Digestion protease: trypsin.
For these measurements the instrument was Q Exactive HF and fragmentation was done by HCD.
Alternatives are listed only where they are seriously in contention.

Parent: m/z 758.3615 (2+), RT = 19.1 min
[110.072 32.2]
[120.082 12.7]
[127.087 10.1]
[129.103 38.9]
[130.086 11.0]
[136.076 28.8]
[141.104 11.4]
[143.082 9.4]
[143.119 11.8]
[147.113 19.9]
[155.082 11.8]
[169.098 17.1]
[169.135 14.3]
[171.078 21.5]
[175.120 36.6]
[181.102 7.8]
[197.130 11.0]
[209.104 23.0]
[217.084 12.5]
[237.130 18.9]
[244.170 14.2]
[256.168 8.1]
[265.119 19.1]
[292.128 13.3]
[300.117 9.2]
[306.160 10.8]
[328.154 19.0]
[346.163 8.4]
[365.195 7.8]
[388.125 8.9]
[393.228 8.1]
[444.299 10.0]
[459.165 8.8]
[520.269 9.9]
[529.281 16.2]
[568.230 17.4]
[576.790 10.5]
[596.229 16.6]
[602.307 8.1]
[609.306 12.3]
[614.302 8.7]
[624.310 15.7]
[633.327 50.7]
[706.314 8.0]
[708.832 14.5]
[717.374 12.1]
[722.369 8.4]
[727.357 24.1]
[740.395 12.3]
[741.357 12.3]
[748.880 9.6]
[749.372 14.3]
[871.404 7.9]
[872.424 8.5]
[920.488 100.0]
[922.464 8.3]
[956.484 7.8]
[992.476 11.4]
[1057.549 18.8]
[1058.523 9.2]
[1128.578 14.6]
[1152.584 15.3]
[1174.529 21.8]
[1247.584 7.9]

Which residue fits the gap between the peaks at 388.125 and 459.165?
The distance between the peaks is 71.040, which fits the residue mass of alanine (A), 71.037.

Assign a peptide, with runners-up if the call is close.
VC[Trioxidation]HAHPTLSEAFR (probable, 90%)

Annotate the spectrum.
920.488 → y8
633.327 → y11 2+
175.120 → y1
110.072 → immonium H
1057.549 → y9
568.230 → a5
596.229 → b5
529.281 → y9 2+
624.310 → y11-H2O 2+
1128.578 → y10
708.832 → y12 2+
120.082 → immonium F
609.306 → y5
306.160 → AHP internal
520.269 → y9-H2O 2+
388.125 → b3
459.165 → b4
722.369 → y6
346.163 → HAH internal
393.228 → y3

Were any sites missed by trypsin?
There are none.

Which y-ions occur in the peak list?
y1, y3, y5, y6, y8, y9, y10, y11 and y12.

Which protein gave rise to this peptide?
Dihydrolipoyl dehydrogenase, mitochondrial (DLD, P09622), residues 483 to 495.

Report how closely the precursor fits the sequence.
The expected m/z is 758.3541, making the error +9.8 ppm.